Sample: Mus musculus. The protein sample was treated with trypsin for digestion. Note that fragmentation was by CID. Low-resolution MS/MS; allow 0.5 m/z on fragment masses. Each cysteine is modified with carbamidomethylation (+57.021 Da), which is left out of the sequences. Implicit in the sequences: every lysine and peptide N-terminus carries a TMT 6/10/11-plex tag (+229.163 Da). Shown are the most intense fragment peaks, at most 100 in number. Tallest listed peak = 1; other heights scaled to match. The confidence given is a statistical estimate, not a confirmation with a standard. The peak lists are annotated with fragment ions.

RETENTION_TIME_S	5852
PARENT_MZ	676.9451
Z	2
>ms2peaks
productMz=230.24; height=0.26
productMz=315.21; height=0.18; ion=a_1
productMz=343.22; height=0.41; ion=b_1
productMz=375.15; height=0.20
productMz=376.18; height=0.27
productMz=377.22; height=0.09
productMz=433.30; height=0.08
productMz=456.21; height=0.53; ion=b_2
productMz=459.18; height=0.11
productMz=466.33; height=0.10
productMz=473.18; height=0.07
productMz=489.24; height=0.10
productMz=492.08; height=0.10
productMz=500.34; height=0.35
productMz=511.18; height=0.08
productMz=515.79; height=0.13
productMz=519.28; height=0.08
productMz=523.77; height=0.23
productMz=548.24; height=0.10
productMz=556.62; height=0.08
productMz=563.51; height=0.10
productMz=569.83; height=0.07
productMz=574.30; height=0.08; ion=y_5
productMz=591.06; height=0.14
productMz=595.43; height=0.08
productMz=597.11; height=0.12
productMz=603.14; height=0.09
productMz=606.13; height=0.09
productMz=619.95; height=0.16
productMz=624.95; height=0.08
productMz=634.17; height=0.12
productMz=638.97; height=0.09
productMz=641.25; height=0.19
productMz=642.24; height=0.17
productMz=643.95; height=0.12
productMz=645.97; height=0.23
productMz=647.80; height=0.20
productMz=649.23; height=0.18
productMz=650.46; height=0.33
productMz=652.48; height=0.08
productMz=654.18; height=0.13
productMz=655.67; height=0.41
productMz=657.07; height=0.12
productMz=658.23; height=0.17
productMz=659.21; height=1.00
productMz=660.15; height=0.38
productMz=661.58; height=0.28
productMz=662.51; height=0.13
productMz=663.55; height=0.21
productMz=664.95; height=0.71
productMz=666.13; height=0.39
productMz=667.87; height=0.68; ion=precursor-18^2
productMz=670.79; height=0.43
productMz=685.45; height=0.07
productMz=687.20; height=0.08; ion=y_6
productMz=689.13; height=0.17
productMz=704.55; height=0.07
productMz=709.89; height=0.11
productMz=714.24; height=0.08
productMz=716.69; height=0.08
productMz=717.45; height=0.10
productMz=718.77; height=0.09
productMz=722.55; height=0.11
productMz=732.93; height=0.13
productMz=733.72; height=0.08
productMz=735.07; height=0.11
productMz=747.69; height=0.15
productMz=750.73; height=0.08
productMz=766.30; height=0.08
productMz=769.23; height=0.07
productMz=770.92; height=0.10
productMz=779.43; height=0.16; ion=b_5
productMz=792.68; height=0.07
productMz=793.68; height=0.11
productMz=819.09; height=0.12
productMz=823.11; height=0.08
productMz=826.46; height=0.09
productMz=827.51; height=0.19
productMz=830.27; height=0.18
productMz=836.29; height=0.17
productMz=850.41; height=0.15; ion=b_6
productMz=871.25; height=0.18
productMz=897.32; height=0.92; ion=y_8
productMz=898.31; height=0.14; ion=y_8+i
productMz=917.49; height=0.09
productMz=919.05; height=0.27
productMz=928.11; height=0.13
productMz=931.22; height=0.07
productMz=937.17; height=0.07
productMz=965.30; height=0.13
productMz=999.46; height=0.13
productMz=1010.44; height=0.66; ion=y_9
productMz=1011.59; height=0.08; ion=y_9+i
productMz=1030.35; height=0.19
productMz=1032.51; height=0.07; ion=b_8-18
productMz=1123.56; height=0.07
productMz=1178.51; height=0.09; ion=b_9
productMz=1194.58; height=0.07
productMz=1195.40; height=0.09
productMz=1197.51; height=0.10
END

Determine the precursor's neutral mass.
1351.876 Da. Working: subtract the proton mass 1.00728 from the m/z, then multiply by 2.

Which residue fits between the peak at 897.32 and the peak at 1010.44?
The two peaks differ by 113.12; this matches leucine or isoleucine (L/I), residue mass 113.08.

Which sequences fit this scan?
1) ILPLLASLQR: 98%